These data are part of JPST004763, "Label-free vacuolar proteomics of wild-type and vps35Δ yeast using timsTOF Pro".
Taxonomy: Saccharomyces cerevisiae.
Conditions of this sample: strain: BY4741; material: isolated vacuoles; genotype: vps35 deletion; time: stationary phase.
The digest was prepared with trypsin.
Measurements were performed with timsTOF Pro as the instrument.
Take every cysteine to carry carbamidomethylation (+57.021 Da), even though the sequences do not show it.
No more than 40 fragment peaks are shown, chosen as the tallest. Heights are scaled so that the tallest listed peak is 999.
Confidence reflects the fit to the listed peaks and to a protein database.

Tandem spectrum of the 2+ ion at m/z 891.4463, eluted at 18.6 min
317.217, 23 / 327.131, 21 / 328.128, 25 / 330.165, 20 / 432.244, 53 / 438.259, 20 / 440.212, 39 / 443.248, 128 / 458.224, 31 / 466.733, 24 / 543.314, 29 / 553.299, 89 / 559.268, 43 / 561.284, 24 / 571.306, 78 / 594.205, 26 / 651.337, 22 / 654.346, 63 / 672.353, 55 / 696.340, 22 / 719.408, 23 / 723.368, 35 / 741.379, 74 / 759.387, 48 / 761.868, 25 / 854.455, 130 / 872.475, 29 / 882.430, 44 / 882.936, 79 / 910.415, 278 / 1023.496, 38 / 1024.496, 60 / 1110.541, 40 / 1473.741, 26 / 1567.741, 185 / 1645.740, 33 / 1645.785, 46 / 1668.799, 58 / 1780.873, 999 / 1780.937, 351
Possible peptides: {"ITIDGATSISFDEDVAK": "99%"}
Elemental formula: C77H124N18O30 | Theoretical neutral mass: 1780.8731 Da | Precursor error: +2.8 ppm | Matched intensity: 46% | Bond coverage: 10 of 16 | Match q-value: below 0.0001 | Taxon: Saccharomyces cerevisiae | Neutral mass: 1780.878 Da | Residues whose order the peaks leave open: I3-D4, G5-A6, S10-D12, V15-K17
What each peak is: y3 at 317.217 | int TID at 330.165 | y4 at 432.244 | b4 at 443.248 | a6 at 543.314 | b6-H2O at 553.299 | y5 at 561.284 | b6 at 571.306 | b7-H2O at 654.346 | b7 at 672.353 | b8-H2O at 741.379 | b8 at 759.387 | b9-H2O at 854.455 | b9 at 872.475 | parent-H2O^2 at 882.430 | parent-NH3^2 at 882.936 | y8 at 910.415 | y9 at 1023.496 | y10 at 1110.541 | y15 at 1567.741 | y16 at 1668.799